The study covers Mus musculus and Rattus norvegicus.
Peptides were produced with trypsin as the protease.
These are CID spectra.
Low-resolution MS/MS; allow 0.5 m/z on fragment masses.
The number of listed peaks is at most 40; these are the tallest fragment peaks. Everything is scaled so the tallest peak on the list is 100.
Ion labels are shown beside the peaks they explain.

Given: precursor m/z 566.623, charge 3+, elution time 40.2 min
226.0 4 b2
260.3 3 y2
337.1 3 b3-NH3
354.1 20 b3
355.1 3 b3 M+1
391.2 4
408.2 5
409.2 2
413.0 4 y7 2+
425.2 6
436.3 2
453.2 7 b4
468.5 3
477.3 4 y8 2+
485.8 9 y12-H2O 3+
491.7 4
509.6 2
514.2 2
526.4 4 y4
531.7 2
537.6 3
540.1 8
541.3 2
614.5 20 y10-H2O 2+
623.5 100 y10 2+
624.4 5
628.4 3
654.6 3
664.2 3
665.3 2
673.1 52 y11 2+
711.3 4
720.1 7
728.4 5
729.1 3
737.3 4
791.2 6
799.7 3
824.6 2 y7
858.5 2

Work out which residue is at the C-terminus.
Lysine, i.e. K.

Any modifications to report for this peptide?
Yes (cyclisation to pyroglutamate on the N-terminus).

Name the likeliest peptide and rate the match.
[-17.0265]-QNQVEYEGLKHEIK
Confidence: firm